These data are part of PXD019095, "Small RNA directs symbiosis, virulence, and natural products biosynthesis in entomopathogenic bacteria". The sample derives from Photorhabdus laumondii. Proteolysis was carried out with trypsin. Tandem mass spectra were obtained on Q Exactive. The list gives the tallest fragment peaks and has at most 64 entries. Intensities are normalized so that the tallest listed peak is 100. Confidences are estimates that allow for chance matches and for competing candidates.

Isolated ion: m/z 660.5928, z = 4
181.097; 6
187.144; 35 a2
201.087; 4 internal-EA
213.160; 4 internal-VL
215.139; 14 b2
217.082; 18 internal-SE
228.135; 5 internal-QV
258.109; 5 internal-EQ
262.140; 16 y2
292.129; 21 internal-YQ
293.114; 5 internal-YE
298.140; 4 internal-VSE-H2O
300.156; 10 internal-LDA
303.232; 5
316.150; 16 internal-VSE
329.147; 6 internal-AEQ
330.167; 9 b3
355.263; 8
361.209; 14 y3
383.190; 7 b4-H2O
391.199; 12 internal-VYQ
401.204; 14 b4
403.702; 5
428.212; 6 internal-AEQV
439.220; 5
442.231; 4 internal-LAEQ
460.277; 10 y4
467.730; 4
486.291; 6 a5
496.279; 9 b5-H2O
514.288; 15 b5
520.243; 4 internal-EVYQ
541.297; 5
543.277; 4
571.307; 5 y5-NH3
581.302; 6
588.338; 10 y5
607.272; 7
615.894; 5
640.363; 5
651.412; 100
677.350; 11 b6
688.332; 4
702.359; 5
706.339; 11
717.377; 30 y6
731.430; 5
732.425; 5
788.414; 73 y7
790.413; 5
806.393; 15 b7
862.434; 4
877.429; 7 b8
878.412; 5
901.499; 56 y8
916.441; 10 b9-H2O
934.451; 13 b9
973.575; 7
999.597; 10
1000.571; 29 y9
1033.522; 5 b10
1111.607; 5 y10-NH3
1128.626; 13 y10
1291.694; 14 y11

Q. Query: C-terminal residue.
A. Lysine (K).

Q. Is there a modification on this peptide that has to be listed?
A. No.

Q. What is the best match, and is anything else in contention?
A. TLDALYEAGVSEVYQVLAEQVVDK
Confidence: confident

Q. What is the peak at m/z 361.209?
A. That's y3 at m/z 361.209, in other words the last 3 residues (VDK), charge 1+.